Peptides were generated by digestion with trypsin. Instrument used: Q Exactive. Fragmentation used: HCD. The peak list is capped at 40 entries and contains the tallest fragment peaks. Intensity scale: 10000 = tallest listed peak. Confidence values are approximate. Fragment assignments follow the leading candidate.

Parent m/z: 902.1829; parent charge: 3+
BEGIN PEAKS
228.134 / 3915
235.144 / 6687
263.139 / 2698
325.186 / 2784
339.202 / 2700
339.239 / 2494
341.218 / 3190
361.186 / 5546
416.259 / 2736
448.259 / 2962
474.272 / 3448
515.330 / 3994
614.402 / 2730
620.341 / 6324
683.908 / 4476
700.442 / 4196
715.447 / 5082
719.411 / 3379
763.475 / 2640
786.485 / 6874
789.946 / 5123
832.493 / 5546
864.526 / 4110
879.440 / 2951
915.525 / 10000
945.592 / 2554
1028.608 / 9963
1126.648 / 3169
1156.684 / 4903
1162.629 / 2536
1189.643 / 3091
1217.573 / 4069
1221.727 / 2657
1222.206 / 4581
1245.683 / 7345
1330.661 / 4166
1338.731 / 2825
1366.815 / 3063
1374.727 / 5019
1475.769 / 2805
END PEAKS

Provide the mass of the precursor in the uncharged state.
Neutral mass = 3 × (m/z − 1.00728) = 2703.527 Da.

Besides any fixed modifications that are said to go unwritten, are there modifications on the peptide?
Modifications to report: none.

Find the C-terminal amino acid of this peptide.
The residue is arginine (R).

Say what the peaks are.
- 416.259: y3
- 515.330: y4
- 614.402: y5
- 715.447: y6
- 786.485: y7
- 915.525: y8
- 1028.608: y9
- 1156.684: y10
- 1366.815: y12
- 683.908: y12++
- 789.946: y14++
- 263.139: b2
- 700.442: b6
- 1126.648: b10
- 1338.731: b12
- 235.144: a2
- 339.202: PLQ internal
- 339.239: PLK internal
- 341.218: VLQ internal

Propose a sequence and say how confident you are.
YVPLKVPEVTPDPLQLEATVVLQR
Reliability: 99%

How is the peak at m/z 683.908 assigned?
You are looking at y12++ at m/z 683.908, which corresponds to the last 12 residues (PLQLEATVVLQR), charge 2+.

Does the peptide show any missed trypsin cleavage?
1 (after K5).

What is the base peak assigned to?
The peak at m/z 915.525 belongs to y8, i.e. the last 8 residues (EATVVLQR), charge 1+.